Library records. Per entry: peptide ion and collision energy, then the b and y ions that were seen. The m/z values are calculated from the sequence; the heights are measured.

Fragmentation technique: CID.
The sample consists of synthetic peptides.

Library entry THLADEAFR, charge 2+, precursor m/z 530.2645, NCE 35
<peaks>
m=239.114 i=39 "b2"
m=322.187 i=1 "y2"
m=334.156 i=3 "b6²⁺"
m=352.198 i=31 "b3"
m=393.224 i=5 "y3"
m=423.235 i=6 "b4"
m=479.741 i=18 "y8²⁺"
m=522.267 i=13 "y4"
m=538.262 i=4 "b5"
m=637.294 i=12 "y5"
m=667.305 i=3 "b6"
m=708.331 i=60 "y6"
m=738.342 i=3 "b7"
m=821.415 i=100 "y7"
m=885.410 i=2 "b8"
</peaks>

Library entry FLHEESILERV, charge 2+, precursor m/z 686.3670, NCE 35
<peaks>
m=274.187 i=3 "y2"
m=328.656 i=2 "b5²⁺"
m=398.219 i=9 "b3"
m=403.230 i=3 "y3"
m=516.314 i=10 "y4"
m=527.261 i=7 "b4"
m=556.291 i=100 "y9²⁺"
m=612.833 i=4 "y10²⁺"
m=627.828 i=22 "b10²⁺"
m=629.398 i=5 "y5"
m=656.304 i=10 "b5"
m=716.430 i=10 "y6"
m=845.473 i=16 "y7"
m=856.420 i=3 "b7"
m=969.504 i=3 "b8"
m=974.515 i=18 "y8"
m=1098.547 i=3 "b9"
m=1111.574 i=8 "y9"
</peaks>

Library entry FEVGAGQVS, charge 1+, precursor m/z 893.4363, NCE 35
<peaks>
m=277.118 i=1 "b2"
m=376.187 i=3 "b3"
m=461.235 i=2 "y5"
m=504.245 i=5 "b5"
m=518.257 i=10 "y6"
m=561.267 i=4 "b6"
m=617.325 i=22 "y7"
m=689.325 i=30 "b7"
m=788.394 i=100 "b8"
</peaks>